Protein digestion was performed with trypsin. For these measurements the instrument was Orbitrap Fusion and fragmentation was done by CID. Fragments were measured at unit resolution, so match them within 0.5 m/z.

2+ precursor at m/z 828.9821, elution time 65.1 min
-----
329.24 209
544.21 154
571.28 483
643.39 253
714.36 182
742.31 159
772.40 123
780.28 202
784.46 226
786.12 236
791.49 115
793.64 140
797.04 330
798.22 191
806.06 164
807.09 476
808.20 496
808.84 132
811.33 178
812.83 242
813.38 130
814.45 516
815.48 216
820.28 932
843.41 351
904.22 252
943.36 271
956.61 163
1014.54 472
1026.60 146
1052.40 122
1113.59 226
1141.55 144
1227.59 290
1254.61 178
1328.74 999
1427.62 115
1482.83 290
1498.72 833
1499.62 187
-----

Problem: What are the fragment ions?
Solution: y_7 at 814.45, y_8 +E at 943.36, y_9 +A at 1014.54, y_10 +V at 1113.59, y_11 +N at 1227.59, y_12 +T at 1328.74, b_1 +[TMT6plex]-V at 329.24, b_3 +TN at 544.21, b_4 +V at 643.39, b_5 +A at 714.36, b_6 +E at 843.41, b_7 +L at 956.61, b_9 +NA at 1141.55, b_10 +L at 1254.61, b_12 +VE at 1482.83, prec-18^2+ at 820.28, y_7 13C at 815.48

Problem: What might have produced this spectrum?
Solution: [TMT6plex]-VTNVAELNALVER
Assignment confidence: 99%

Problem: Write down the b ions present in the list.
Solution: b1, b3, b4, b5, b6, b7, b9, b10 and b12.

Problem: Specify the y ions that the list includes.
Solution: y7, y8, y9, y10, y11 and y12.